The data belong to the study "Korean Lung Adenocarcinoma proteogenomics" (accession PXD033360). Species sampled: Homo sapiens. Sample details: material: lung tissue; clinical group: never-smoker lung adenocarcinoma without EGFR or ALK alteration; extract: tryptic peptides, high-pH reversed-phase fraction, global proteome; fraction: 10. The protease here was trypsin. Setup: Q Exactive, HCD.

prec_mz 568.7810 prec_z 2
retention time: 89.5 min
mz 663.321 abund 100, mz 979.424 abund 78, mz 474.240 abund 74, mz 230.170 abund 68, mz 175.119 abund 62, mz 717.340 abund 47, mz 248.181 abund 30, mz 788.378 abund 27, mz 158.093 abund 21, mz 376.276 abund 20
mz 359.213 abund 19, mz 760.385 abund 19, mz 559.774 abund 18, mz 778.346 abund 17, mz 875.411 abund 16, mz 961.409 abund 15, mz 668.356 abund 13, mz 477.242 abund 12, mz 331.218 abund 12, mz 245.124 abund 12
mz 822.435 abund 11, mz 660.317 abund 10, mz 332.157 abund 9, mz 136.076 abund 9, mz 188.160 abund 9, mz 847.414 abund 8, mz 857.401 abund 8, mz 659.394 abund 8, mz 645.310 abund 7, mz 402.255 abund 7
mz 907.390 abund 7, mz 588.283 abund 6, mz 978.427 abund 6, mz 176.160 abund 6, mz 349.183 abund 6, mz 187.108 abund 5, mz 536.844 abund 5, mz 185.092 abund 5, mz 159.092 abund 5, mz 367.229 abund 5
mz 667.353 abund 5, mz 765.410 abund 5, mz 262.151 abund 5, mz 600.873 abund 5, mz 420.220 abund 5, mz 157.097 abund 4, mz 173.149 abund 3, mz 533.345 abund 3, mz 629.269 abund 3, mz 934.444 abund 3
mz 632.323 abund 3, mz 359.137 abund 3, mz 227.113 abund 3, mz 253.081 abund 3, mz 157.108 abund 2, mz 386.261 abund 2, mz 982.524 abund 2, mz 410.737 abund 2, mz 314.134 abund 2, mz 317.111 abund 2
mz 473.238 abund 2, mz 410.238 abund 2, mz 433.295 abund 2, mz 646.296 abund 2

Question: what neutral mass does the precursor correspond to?
The calculation (m/z − 1.00728) × 2 returns 1135.547 Da.

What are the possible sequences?
(+229.16)-EDWGASSR
Assignment confidence: confident, 99%
Lower-ranked matches: none

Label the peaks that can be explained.
157.108 [y1-18] | 158.093 [y1-17] | 159.092 [imm(W)] | 175.119 [y1] | 230.170 [tag ion] | 245.124 [y2-17] | 262.151 [y2] | 331.218 [a1] | 332.157 [y3-17] | 349.183 [y3] | 359.137 [int. DWG] | 359.213 [b1] | 420.220 [y4] | 474.240 [b2] | 477.242 [y5] | 559.774 [prec-18^2] | 632.323 [a3] | 645.310 [y6-18] | 646.296 [y6-17] | 660.317 [b3] | 663.321 [y6] | 717.340 [b4] | 760.385 [a5] | 778.346 [y7] | 788.378 [b5] | 847.414 [a6] | 857.401 [b6-18] | 875.411 [b6]

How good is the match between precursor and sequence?
We calculate m/z 568.7803, so the error is +1.2 ppm.